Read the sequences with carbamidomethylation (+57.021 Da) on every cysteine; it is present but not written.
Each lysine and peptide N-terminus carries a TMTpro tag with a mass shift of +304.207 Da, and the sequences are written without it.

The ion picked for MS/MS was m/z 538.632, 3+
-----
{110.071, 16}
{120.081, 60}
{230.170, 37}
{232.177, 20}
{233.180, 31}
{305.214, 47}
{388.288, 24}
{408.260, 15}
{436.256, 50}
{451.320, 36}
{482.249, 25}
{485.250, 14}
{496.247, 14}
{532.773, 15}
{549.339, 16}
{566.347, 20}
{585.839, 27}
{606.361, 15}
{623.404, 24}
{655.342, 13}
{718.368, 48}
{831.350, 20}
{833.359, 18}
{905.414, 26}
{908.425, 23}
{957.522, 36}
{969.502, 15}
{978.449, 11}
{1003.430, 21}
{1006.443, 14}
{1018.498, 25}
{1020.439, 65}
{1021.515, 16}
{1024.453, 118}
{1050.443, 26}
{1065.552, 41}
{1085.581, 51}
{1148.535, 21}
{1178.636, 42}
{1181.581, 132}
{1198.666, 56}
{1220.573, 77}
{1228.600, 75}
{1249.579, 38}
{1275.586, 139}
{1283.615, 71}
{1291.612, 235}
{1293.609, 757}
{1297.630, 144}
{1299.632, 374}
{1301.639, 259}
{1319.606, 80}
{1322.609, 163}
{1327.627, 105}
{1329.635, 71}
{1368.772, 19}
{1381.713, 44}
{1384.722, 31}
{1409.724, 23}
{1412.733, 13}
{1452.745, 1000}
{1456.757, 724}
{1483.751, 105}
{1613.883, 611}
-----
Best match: MIGFSETAK and a sodium ion in place of a proton (+21.982 Da), position not fixed by the fragments
Confidence: low
Alternatives: none in contention
Measured neutral mass: 1612.874 Da
Labelled peaks:
ion	m/z
imm(F)	120.081
whole tag	305.214
a1+	408.260
b1+	436.256
y1+	451.320
b2+	549.339
b3+	606.361
y3+	623.404
y7+	1065.552
y8+	1178.636
parent+	1613.883

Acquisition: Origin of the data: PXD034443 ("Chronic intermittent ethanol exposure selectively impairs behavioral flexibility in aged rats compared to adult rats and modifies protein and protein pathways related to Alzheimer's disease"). Sample source (organism): Rattus norvegicus. Sample conditions: material: hippocampus; time: aged (70 weeks old at start); tmt mix: ethanol gavage and water gavage rats; fraction: 12. Proteolytic enzyme: trypsin. Instrument for these spectra: Q Exactive HF.